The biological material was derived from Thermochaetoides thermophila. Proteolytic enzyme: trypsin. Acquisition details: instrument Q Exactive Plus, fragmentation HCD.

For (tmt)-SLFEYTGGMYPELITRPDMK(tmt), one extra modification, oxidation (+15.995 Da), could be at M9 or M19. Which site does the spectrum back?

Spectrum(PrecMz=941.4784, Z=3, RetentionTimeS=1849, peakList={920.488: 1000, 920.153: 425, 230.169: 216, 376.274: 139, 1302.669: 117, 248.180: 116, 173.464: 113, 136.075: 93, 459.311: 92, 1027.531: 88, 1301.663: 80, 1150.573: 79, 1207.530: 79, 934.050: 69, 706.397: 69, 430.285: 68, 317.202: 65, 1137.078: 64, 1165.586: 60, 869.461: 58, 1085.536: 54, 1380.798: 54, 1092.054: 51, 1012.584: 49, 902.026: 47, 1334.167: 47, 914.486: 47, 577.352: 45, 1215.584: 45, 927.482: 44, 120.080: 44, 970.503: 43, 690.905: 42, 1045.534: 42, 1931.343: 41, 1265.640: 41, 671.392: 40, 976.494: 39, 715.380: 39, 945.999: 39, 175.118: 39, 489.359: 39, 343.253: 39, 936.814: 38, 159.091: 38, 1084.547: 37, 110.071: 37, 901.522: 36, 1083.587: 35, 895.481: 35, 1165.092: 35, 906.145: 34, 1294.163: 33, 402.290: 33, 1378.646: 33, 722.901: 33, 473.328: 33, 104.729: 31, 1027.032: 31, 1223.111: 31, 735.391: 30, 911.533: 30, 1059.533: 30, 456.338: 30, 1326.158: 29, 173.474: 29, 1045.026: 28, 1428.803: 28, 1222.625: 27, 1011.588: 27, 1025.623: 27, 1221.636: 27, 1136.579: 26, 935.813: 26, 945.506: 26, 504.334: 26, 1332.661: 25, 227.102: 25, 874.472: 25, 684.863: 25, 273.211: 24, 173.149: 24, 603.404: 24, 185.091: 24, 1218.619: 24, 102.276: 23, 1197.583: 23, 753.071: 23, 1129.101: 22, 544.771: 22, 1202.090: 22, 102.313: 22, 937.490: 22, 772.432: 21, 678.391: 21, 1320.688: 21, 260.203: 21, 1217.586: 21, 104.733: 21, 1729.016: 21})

The ion evidence from y10++ at 722.901, b18++ at 1150.573 and b10 at 1378.646 matches a modified M19 and not a modification on M9. It is on M19, making the peptide (tmt)-SLFEYTGGMYPELITRPDM(ox)K(tmt).

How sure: 0.90
Labelled peaks:
m/z 120.08: imm. F
m/z 136.08: imm. Y
m/z 230.17: whole tag
m/z 317.20: b1
m/z 376.27: y1
m/z 402.29: a2
m/z 430.29: b2
m/z 459.31: y2-CH4SO
m/z 577.35: b3
m/z 671.39: y4-CH4SO
m/z 690.91: y10-CH4SO++
m/z 706.40: b4
m/z 722.90: y10++
m/z 735.39: y4
m/z 869.46: b5
m/z 874.47: y5-NH3
m/z 920.15: precursor-CH4SO+++
m/z 920.49: precursor-CH4SO+++ iso1
m/z 935.81: precursor-NH3+++
m/z 970.50: b6
m/z 1027.53: b7
m/z 1084.55: b8
m/z 1150.57: b18++
m/z 1197.58: b9-H2O
m/z 1215.58: b9
m/z 1378.65: b10
m/z 1380.80: y10-CH4SO